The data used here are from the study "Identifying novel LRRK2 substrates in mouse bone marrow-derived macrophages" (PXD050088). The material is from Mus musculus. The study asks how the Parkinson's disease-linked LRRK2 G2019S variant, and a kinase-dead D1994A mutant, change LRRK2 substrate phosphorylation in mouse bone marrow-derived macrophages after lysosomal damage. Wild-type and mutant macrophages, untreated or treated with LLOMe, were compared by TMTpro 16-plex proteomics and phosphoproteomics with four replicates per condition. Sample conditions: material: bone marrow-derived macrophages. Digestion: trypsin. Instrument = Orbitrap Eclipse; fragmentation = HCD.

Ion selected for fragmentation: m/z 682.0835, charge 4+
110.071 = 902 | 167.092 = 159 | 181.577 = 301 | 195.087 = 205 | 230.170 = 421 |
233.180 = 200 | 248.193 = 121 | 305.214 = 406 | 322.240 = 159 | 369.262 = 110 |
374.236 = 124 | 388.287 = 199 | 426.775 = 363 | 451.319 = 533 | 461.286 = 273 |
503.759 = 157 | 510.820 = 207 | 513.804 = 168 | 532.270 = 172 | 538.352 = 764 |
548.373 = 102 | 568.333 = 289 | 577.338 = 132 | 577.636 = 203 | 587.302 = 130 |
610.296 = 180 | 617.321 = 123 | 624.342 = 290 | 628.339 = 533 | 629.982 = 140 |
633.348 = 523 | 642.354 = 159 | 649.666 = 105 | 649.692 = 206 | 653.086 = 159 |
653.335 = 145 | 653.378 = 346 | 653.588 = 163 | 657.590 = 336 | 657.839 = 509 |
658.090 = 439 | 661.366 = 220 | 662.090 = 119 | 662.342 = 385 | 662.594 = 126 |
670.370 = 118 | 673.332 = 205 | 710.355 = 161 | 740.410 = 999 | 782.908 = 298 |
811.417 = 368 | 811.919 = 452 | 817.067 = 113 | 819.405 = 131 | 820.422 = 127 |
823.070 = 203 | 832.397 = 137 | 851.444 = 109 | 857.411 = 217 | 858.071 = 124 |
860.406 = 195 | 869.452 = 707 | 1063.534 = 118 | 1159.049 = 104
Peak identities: y1 +K(tmtpro) = 451.319; y2 +S = 538.352; y3 +D = 653.378; y4 +S = 740.410; y5 +E = 869.452; y6^2+ +H = 503.759; y7 +G = 1063.534; y7^2+ = 532.270; b1^2+ +(tmtpro)-K(tmtpro) = 369.262; b2^2+ +D = 426.775; b5^2+ +S(ph)VD = 617.321; b7^2+ +AD = 710.355; b10^2+ +QDG = 860.406; y5-H2O = 851.444; b3-H3PO4^2+ = 461.286; b4-H3PO4^2+ = 510.820; b5-H3PO4^2+ = 568.333; b7-H3PO4^2+ = 661.366; b9-H3PO4^2+ = 782.908; b10-H3PO4^2+ = 811.417; p-H3PO4^4+ = 657.590; internal GH-CO = 167.092; internal GH = 195.087; immonium H = 110.071; tag ion = 305.214; p-H3PO4^4+ iso1 = 657.839; p-H3PO4^4+ iso2 = 658.090; b10-H3PO4^2+ iso1 = 811.919
Leading candidate: (tmtpro)-K(tmtpro)DS(ph)VDADQDGHESDSK(tmtpro)
Probability correct: 0.99
PTMs: a TMTpro tag on the N-terminus, a TMTpro tag on K1, phosphorylation on S3 and a TMTpro tag on K16
Molecular formula: C91[13C]21H181N24[15N]6O45P
Calculated monoisotopic mass: 2724.3061 Da
Precursor mass error: -0.5 ppm
Intensity explained: 59%
Cleavages seen: 11 of 15
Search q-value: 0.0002
Measured neutral mass: 2724.305 Da
Residues whose order the peaks leave open: S3-D5, A6-D7, Q8-D9